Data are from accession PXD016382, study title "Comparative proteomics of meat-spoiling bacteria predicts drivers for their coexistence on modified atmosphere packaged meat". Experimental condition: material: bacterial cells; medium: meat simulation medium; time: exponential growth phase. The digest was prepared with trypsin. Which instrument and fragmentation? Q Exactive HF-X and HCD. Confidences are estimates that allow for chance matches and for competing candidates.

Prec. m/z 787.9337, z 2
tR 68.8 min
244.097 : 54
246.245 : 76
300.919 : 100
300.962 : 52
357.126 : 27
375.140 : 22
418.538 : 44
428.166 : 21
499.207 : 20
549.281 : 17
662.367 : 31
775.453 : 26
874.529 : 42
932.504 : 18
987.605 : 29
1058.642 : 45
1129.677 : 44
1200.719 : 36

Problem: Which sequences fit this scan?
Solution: ENMAAALVLLTSWR
Confidence: 99%

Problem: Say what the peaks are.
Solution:
| m/z | ion |
|---|---|
| 244.097 | b2+ |
| 357.126 | b3-H2O+ |
| 375.140 | b3+ |
| 428.166 | b4-H2O+ |
| 499.207 | b5-H2O+ |
| 549.281 | y4+ |
| 662.367 | y5+ |
| 775.453 | y6+ |
| 874.529 | y7+ |
| 987.605 | y8+ |
| 1058.642 | y9+ |
| 1129.677 | y10+ |
| 1200.719 | y11+ |

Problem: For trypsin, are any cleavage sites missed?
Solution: Zero.

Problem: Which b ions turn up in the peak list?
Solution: b2 and b3.

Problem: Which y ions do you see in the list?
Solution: y4, y5, y6, y7, y8, y9, y10 and y11.